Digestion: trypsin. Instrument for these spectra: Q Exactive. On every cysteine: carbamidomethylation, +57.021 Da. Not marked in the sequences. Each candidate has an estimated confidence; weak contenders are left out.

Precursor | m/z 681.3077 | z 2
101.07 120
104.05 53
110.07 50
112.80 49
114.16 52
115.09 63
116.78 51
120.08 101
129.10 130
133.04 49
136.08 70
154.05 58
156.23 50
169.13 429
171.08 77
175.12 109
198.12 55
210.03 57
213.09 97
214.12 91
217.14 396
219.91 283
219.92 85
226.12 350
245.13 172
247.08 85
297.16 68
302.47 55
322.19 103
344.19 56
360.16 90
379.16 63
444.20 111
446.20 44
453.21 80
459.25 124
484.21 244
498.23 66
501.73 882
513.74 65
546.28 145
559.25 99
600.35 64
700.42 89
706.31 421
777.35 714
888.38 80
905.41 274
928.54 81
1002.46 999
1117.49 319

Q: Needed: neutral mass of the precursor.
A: 1360.601 Da, obtained as 2 × (m/z − 1.00728).

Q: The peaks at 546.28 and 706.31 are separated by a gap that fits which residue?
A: The residue matching the gap of 160.03 is cysteine (C) with carbamidomethylation, residue mass 160.03.

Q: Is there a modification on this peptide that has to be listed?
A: No reportable modification.

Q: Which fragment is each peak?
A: [(175.12, "y1 +R"), (322.19, "y2 +F"), (459.25, "y3 +H"), (546.28, "y4 +S"), (706.31, "y5 +C"), (777.35, "y6 +A"), (905.41, "y7 +Q"), (453.21, "y7²⁺"), (1002.46, "y8 +P"), (501.73, "y8²⁺"), (1117.49, "y9 +D"), (559.25, "y9²⁺"), (245.13, "b2 +LM"), (360.16, "b3 +D"), (888.38, "y7-NH3"), (444.20, "y7-H2O²⁺"), (217.14, "a2"), (198.12, "internal PQ-CO"), (213.09, "internal DP"), (226.12, "internal PQ"), (247.08, "internal MD"), (297.16, "internal PQA"), (101.07, "imm Q"), (104.05, "imm M"), (110.07, "imm H"), (120.08, "imm F"), (133.04, "imm C(cam)")]

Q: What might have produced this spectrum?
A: LMDPQACSHFR (confident, 99%)

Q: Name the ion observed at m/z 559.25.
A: Peak at m/z 559.25, assigned y9²⁺: the last 9 residues (DPQACSHFR), charge 2+.

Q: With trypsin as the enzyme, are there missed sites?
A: The peptide contains none.